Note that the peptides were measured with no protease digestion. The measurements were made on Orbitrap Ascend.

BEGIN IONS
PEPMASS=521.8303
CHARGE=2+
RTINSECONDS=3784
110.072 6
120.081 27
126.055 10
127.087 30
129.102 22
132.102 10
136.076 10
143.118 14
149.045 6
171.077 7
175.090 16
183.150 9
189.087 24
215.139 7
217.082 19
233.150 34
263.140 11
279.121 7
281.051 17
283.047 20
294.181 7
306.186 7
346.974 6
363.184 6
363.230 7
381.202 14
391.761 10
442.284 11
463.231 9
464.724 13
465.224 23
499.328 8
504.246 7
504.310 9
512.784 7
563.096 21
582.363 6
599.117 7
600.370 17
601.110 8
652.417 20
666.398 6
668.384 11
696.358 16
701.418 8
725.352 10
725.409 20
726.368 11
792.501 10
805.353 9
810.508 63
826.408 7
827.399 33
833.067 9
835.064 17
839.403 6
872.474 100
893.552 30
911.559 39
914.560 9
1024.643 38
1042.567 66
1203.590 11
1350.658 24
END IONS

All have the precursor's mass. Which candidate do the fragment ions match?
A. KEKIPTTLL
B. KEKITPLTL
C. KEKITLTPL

B = KEKITPLTL. Matching the b and y ions to the spectrum gives 4 for A, 7 for B and 5 for C.

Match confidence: high, 99%
Explained peaks:
  132.10 y1
  233.15 y2
  914.56 y8
  499.33 b4
  600.37 b5
  810.51 b7
  911.56 b8
  215.14 y2-H2O
  582.36 b5-H2O
  792.50 b7-H2O
  893.55 b8-H2O